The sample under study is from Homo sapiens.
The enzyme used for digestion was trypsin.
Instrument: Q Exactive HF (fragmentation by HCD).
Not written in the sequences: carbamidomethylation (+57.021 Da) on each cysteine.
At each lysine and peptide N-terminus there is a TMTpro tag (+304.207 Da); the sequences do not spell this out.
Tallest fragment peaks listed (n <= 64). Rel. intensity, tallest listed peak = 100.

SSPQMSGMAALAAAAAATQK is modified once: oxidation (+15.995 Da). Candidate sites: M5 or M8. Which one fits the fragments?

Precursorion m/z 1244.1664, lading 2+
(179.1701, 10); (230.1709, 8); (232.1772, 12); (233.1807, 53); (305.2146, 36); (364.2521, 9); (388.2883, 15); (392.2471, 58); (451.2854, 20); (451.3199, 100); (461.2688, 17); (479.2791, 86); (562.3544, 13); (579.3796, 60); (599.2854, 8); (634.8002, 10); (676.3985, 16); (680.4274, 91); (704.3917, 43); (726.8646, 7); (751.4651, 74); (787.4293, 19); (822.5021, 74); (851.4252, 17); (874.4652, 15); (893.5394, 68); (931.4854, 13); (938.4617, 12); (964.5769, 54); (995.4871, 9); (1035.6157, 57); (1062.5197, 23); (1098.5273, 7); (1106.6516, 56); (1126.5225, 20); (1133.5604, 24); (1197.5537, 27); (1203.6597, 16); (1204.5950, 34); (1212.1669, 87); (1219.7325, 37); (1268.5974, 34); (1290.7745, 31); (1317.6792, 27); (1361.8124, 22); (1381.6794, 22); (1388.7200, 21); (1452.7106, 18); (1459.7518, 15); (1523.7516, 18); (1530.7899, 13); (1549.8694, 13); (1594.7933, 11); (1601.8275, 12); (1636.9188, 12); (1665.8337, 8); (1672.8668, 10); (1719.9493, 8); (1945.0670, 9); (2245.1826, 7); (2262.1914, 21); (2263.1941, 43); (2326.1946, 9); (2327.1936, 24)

With the modification on M5 there is a fit to b5 at 851.4252, b6 at 938.4617 and y14 at 1549.8694; with it on M8 there is not. Answer: M5 (SSPQM[Oxidation]SGMAALAAAAAATQK).

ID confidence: confident
Annotation:
305.2146  tag ion
364.2521  a1
392.2471  b1
451.2854  a2
451.3199  y1
461.2688  b2-18
479.2791  b2
562.3544  y2-17
579.3796  y2
676.3985  a4
680.4274  y3
704.3917  b4
751.4651  y4
787.4293  b5-64
822.5021  y5
851.4252  b5
874.4652  b6-64
893.5394  y6
931.4854  b7-64
938.4617  b6
964.5769  y7
995.4871  b7
1035.6157  y8
1062.5197  b8-64
1098.5273  a8
1106.6516  y9
1126.5225  b8
1133.5604  b9-64
1197.5537  b9
1204.5950  b10-64
1212.1669  prec-64(2+)
1219.7325  y10
1268.5974  b10
1290.7745  y11
1317.6792  b11-64
1361.8124  y12
1381.6794  b11
1388.7200  b12-64
1452.7106  b12
1459.7518  b13-64
1523.7516  b13
1530.7899  b14-64
1549.8694  y14
1594.7933  b14
1601.8275  b15-64
1636.9188  y15
1665.8337  b15
1672.8668  b16-64
1719.9493  y16-64